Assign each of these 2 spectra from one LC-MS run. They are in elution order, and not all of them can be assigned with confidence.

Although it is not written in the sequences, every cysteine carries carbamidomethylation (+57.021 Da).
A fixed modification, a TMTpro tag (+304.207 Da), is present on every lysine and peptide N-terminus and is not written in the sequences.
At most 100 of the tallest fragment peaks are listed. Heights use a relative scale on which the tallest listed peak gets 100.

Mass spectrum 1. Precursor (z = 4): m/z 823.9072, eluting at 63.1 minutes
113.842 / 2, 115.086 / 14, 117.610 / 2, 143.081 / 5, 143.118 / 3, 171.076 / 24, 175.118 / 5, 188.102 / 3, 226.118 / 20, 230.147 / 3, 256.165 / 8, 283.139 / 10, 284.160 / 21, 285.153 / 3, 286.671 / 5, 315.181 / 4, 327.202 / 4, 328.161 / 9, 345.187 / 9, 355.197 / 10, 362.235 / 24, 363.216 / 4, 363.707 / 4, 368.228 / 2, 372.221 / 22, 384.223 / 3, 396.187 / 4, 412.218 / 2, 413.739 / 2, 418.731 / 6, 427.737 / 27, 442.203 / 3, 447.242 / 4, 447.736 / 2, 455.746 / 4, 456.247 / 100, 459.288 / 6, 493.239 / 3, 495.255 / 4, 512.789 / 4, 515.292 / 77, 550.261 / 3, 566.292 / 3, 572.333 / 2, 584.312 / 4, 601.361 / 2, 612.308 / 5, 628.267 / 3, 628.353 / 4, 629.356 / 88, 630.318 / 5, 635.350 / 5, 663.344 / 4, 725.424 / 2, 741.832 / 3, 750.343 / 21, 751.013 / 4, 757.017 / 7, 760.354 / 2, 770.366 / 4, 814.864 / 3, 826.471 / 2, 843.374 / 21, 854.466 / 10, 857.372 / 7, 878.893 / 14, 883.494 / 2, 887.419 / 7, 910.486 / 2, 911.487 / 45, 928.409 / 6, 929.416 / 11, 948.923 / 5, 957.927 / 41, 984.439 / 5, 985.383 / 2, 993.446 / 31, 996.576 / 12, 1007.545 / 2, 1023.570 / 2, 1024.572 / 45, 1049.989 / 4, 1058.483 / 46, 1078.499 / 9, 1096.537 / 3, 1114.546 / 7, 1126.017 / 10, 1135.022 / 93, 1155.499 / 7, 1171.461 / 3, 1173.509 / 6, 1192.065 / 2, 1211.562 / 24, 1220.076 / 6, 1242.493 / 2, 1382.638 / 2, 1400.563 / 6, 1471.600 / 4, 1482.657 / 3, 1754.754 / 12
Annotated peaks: int(P[+15.9949]G-28) (143.081); int(P[+15.9949]G) (171.076); y1 (175.118); int(PQ) (226.118); int(GPQ) (283.139); int(GLP[+15.9949]) (284.160); y3-17 (328.161); y3 (345.187); int(P[+15.9949]GLA) (355.197); b1 (362.235); int(P[+15.9949]GPQ) (396.187); int(QGLP[+15.9949]) (412.218); int(P[+15.9949]GRD) (442.203); b2 (459.288); int(PP[+15.9949]GPQ) (493.239); y5 (515.292); int(PP[+15.9949]GPQG) (550.261); int(P[+15.9949]GPQGL) (566.292); b3 (572.333); a4 (601.361); y6-18 (612.308); b4 (629.356); y6 (630.318); y15-17^2+ (741.832); y15^2+ (750.343); y24^3+ (757.017); y16^2+ (814.864); a6 (826.471); y17^2+ (843.374); b6 (854.466); y18^2+ (878.893); a7 (883.494); y9 (887.419); b7 (911.487); y19^2+ (929.416); y20-18^2+ (948.923); y20^2+ (957.927); y10-17 (984.439); y21^2+ (993.446); a8 (996.576); b8-17 (1007.545); b8 (1024.572); y22^2+ (1049.989); y11 (1058.483); y23^2+ (1078.499); y24-18^2+ (1126.017); y24^2+ (1135.022); y12-18 (1155.499); y12 (1173.509); y26-17^2+ (1211.562); y26^2+ (1220.076); y15-17 (1482.657)
First choice: GPP[+15.9949]GPQGLP[+15.9949]GLAGTAGEP[+15.9949]GRDGNP[+15.9949]GSDGLP[+15.9949]GR (0.75); other (0.25)
Measured neutral mass: 3291.600 Da

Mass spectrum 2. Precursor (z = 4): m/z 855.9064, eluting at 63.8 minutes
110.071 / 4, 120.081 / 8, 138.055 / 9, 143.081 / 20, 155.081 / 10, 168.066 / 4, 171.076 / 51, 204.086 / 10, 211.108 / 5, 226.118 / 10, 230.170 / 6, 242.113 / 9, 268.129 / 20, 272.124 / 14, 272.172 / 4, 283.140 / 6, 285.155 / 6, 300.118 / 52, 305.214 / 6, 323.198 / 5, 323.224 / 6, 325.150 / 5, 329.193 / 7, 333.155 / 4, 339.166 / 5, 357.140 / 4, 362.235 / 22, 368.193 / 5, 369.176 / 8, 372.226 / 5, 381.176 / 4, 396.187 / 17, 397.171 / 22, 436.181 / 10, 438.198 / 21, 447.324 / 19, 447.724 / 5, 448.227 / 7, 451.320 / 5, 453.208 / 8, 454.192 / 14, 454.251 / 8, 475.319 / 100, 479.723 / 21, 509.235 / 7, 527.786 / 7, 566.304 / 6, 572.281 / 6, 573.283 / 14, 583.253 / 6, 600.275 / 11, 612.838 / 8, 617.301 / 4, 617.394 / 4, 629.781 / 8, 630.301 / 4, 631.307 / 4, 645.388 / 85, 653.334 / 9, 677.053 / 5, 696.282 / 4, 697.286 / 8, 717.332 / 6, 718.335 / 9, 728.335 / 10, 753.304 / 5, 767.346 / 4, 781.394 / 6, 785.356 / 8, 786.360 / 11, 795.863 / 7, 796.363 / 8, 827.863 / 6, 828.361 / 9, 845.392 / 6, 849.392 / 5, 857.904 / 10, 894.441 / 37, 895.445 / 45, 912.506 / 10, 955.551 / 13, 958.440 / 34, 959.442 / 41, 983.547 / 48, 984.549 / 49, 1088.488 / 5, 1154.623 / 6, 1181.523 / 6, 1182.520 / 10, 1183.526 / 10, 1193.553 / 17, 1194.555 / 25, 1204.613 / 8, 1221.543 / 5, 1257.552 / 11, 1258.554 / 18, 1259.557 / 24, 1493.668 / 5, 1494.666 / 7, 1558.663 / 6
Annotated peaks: imm. F (120.081); int(PGA) (226.118); int(GAP[+15.9949]) (242.113); int(GP[+15.9949]P) (268.129); y2 (272.172); int(GPQ) (283.140); int(P[+15.9949]GE) (300.118); tag ion (305.214); int(GP[+15.9949]PG) (325.150); y3 (329.193); int(QGF) (333.155); int(P[+15.9949]PGA) (339.166); int(GEP[+15.9949]G) (357.140); b1 (362.235); int(P[+15.9949]GP[+15.9949]P) (381.176); int(P[+15.9949]GPQ) (396.187); int(PP[+15.9949]GE) (397.171); int(P[+15.9949]GP[+15.9949]PG) (438.198); a2 (447.324); y10-64^2+ (447.724); int(P[+15.9949]GPQG) (453.208); b2 (475.319); y10^2+ (479.723); int(P[+15.9949]GP[+15.9949]PGA) (509.235); y6-64 (566.304); y5 (573.283); int(P[+15.9949]GPQGF) (600.275); a4 (617.394); y6 (630.301); b4 (645.388); y7-64 (653.334); y7 (717.332); y9-64 (781.394); y9-17 (828.361); y9 (845.392); y10-64 (894.441); b7 (912.506); a8 (955.551); y10 (958.440); y10 isotope (959.442); b8 (983.547); b8 isotope (984.549); y13-64 (1193.553); y13 (1257.552)
First choice: GLP[+15.9949]GP[+15.9949]PGAP[+15.9949]GPQGFQGPP[+15.9949]GEP[+15.9949]GEP[+15.9949]GASGPM[+15.9949]GPR (0.20); GLP[+15.9949]GPP[+15.9949]GAP[+15.9949]GP[+15.9949]QGFQGPPGEP[+15.9949]GEP[+15.9949]GASGPM[+15.9949]GPR (0.15); other (0.65)
Measured neutral mass: 3419.596 Da

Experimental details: Sample species: Homo sapiens. Proteins were digested with trypsin. Instrument: Orbitrap Exploris 480; fragmentation: HCD.